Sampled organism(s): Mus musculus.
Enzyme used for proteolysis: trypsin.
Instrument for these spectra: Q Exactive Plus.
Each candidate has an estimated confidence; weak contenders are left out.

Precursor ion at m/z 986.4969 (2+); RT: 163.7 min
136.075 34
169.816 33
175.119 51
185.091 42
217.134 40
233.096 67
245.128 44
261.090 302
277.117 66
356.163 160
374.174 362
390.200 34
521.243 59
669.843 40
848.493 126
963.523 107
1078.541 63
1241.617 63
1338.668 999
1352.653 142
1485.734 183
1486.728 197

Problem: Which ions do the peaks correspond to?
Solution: 175.119 (y1 +R) | 848.493 (y7) | 963.523 (y8 +D) | 1078.541 (y9 +D) | 1241.617 (y10 +Y) | 1338.668 (y11 +P) | 669.843 (y11 2+) | 1485.734 (y12 +F) | 261.090 (b2 +EM) | 374.174 (b3 +L) | 356.163 (b3-H2O) | 233.096 (a2) | 217.134 (int FP-CO) | 245.128 (int FP) | 136.075 (imm(Y)) | 1486.728 (y12 13C)

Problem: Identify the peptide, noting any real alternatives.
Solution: EMLLFPYDDFQTAILR
Probability: 99%

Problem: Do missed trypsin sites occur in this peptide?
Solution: Zero missed sites.

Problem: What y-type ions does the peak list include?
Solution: y1, y7, y8, y9, y10, y11 and y12.

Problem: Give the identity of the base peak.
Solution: m/z 1338.668 = y11; the last 11 residues (PYDDFQTAILR), charge 1+.

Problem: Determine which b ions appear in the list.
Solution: b2 and b3.